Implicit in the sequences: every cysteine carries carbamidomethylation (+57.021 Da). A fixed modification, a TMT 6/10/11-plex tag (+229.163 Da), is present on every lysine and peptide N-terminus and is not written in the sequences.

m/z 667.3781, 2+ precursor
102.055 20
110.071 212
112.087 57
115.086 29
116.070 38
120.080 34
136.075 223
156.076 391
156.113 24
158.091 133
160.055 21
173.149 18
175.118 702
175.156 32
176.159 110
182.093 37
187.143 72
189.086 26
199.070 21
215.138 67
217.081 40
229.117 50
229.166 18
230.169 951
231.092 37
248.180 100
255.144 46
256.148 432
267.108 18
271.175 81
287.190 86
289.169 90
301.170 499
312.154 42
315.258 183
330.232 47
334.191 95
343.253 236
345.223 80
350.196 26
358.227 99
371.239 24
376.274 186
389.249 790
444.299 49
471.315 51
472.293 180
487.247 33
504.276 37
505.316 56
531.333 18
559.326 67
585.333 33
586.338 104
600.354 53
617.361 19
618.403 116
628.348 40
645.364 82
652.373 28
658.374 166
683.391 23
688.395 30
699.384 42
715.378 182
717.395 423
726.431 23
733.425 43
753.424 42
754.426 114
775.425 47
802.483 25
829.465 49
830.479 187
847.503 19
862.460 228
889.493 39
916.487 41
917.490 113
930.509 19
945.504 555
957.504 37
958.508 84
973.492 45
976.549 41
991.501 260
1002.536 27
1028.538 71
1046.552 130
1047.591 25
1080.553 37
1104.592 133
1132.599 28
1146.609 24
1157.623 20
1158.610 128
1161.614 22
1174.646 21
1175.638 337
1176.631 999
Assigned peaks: y(1) 175.12 | y(3) 389.25 | y(4) 504.28 | y(5) 617.36 | y(6) 688.40 | y(7) 775.43 | y(8) 862.46 | y(9) 991.50 | b(1) 343.25 | b(2) 472.29 | b(3) 559.33 | b(5) 717.40 | b(6) 830.48 | b(7) 945.50 | b(8) 1046.55 | y(1)-NH3 158.09 | y(2)-NH3 271.18 | y(3)-H2O 371.24 | y(4)-NH3 487.25 | y(9)-H2O 973.49 | b(4)-H2O 628.35 | b(5)-H2O 699.38 | b(8)-H2O 1028.54 | a(1) 315.26 | a(2) 444.30 | a(3) 531.33 | a(6) 802.48 | precursor-H2O²⁺ 658.37 | imm E 102.06 | imm R-NH3 112.09 | whole tag 230.17
Ranking:
#1 IESSAIDTLR, 99%
Molecular formula: C54[13C]4H101N14[15N]O20
Theoretical neutral mass: 1332.7452 Da
Precursor mass error: -2.7 ppm
Explained intensity: 47%
Backbone bonds with an ion: 9 of 9
Source protein: Serine palmitoyltransferase 1 (NEMVEDRAFT_v1g120739, A7SJP9)
Protein positions: 112-121
Observed mass: 1332.742 Da

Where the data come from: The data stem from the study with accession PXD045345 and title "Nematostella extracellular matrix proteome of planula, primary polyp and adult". This sample is of Nematostella vectensis origin. The sample: material: decellularized mesoglea (extracellular matrix). Cleaved with trypsin. These spectra were measured on Q Exactive.